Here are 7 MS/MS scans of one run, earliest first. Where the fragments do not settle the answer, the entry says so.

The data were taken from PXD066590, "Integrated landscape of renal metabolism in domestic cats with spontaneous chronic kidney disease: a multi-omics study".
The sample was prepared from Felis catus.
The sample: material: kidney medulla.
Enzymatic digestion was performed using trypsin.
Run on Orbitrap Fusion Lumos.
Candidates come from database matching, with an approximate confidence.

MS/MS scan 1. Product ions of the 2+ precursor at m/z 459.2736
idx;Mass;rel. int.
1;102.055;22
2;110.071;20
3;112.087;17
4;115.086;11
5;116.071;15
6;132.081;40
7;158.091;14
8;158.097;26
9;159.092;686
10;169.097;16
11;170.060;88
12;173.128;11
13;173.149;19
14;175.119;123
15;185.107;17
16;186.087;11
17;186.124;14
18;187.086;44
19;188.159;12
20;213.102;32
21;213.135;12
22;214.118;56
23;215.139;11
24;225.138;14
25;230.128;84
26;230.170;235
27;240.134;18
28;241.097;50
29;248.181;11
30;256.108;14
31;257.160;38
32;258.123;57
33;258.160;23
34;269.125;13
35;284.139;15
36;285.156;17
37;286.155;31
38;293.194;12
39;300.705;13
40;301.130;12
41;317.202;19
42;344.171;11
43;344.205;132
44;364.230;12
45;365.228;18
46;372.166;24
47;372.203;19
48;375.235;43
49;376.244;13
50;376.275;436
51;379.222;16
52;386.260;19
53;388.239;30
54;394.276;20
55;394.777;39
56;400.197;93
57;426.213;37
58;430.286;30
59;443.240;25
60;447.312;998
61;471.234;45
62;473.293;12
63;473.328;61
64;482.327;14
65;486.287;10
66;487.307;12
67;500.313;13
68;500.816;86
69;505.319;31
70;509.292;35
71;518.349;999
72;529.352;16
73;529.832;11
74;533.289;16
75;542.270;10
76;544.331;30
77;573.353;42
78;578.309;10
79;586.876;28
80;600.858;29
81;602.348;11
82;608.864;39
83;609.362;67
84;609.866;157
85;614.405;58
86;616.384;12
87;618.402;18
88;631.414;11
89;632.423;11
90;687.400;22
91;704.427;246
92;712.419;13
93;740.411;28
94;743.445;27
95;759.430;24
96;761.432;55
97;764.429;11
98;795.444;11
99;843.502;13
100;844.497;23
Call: none found
Neutral mass: 916.533 Da

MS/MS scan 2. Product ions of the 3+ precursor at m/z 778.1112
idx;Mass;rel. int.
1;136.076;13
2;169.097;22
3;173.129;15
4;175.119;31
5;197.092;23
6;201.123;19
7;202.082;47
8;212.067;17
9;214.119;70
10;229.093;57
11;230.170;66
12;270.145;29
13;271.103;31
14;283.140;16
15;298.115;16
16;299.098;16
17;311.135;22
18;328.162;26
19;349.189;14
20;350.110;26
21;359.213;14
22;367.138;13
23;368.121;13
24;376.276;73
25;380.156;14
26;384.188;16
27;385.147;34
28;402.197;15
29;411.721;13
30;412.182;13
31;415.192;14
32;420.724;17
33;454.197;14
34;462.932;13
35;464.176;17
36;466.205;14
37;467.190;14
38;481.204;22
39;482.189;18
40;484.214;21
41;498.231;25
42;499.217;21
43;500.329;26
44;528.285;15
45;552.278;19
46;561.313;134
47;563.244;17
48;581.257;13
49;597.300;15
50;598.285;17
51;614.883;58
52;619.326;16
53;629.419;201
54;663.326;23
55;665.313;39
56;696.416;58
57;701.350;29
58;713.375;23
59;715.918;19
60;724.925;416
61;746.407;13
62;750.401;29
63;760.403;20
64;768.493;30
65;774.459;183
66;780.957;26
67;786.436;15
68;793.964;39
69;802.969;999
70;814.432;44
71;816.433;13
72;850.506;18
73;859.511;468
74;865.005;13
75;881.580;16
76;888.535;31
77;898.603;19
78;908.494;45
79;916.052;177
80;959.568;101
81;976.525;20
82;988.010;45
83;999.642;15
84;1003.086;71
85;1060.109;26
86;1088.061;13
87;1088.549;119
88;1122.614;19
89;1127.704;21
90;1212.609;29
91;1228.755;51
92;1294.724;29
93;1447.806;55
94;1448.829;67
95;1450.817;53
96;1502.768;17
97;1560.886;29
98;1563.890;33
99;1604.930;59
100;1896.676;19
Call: not identified
Neutral mass: 2331.312 Da

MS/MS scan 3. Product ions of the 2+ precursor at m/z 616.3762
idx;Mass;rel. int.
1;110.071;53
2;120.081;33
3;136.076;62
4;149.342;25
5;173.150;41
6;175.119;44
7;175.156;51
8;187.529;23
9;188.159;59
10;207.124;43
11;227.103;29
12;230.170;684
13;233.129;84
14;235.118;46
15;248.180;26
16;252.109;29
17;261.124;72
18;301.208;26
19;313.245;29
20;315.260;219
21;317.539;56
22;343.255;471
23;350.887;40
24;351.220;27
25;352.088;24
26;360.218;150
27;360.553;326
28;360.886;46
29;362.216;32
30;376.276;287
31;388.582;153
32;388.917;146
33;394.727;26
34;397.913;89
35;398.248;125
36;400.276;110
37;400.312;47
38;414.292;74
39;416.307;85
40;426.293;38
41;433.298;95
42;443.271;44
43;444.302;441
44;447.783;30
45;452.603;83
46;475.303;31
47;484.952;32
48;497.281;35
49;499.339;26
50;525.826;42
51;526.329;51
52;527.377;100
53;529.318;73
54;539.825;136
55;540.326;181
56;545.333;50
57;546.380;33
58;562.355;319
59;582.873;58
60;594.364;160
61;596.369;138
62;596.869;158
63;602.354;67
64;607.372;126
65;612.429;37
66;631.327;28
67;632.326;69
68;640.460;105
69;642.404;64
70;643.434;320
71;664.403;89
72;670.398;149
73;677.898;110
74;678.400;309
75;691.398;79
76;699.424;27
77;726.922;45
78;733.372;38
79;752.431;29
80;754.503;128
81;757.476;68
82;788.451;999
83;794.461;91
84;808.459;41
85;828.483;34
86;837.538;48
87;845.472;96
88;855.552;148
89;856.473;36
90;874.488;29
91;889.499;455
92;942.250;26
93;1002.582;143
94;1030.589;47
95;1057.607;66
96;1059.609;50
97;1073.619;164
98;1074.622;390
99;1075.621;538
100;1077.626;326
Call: no reliable match
Neutral mass: 1230.738 Da

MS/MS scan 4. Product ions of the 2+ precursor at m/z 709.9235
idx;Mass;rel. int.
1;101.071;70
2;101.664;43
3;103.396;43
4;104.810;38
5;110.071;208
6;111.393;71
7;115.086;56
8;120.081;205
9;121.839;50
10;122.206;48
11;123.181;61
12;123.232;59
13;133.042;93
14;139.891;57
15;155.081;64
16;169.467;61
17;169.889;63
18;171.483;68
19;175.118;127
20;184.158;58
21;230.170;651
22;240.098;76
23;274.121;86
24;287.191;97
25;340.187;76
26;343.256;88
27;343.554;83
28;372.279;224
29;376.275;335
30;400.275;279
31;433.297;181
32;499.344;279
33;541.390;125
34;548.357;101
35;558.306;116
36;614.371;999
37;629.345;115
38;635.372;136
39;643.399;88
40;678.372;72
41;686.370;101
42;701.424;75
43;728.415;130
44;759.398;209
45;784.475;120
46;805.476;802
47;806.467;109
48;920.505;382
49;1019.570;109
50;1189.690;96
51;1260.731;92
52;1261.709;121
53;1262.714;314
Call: no peptide assigned
Neutral mass: 1417.832 Da

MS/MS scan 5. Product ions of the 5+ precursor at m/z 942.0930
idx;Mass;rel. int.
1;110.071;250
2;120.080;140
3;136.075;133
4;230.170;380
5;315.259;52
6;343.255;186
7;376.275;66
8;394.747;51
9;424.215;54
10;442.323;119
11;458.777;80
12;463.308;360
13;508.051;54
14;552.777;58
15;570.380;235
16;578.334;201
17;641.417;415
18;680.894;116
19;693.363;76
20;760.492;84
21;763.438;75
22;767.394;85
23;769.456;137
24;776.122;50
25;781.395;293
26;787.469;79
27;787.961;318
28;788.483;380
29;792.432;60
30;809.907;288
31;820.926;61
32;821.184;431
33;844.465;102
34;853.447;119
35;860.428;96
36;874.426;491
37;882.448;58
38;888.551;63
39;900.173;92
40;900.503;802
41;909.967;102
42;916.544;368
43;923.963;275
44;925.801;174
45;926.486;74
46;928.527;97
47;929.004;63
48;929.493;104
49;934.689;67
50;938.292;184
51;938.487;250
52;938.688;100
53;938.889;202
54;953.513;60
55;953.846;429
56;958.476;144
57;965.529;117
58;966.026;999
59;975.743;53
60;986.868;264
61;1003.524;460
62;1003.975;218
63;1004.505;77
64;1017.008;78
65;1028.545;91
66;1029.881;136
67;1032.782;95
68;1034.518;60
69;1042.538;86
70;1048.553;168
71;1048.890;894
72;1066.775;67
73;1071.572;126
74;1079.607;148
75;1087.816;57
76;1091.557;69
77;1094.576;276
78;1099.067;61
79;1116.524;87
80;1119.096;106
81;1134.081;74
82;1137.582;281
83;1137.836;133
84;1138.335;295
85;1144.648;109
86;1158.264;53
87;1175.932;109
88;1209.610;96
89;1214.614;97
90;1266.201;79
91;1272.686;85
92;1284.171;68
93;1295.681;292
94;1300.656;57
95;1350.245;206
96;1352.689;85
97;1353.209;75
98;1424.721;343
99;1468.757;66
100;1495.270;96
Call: no peptide assigned
Neutral mass: 4705.429 Da

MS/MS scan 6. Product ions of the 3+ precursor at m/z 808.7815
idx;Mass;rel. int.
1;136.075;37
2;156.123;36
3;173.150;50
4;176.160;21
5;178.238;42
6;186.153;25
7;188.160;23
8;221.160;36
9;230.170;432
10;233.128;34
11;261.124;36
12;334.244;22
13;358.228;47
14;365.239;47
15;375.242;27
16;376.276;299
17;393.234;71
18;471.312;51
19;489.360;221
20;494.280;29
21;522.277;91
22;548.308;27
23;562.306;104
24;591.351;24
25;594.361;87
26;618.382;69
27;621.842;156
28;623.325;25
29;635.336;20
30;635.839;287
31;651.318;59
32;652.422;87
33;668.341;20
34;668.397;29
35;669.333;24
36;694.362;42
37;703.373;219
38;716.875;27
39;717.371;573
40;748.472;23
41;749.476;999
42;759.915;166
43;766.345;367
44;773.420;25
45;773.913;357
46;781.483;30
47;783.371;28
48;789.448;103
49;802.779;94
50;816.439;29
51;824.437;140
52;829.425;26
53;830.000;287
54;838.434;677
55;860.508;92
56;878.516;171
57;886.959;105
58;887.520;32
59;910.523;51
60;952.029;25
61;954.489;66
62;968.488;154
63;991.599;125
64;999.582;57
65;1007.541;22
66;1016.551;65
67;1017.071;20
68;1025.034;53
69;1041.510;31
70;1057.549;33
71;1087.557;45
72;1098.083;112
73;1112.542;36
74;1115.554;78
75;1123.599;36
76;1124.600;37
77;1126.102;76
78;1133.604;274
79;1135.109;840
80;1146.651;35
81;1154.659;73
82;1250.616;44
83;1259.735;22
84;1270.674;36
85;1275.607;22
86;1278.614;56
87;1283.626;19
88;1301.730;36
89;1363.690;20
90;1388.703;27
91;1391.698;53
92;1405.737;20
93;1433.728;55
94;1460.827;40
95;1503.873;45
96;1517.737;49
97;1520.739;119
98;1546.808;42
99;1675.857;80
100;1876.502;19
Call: unidentified
Neutral mass: 2423.323 Da

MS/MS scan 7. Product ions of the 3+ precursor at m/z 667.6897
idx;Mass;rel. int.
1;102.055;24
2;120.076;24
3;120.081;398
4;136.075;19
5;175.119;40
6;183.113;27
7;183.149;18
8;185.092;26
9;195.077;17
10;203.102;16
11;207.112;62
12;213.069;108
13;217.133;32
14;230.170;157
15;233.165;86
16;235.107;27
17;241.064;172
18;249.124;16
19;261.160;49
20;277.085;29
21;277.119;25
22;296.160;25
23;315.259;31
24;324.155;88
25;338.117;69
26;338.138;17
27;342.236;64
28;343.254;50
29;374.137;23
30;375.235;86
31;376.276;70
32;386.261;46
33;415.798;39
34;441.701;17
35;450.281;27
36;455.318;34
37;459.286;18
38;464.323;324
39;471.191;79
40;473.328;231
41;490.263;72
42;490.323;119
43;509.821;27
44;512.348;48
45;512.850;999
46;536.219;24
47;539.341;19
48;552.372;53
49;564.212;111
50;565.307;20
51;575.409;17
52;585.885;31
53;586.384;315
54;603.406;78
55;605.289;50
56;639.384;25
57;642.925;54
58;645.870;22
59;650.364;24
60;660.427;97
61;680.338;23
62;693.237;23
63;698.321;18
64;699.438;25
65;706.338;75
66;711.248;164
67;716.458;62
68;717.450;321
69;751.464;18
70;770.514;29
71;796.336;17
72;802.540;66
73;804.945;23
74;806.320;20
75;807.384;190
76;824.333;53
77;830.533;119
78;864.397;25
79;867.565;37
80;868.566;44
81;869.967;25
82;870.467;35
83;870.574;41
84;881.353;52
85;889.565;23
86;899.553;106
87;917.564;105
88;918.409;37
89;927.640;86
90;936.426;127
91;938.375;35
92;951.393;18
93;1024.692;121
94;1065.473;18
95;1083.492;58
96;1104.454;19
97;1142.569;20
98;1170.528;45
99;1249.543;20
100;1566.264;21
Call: unidentified
Neutral mass: 2000.047 Da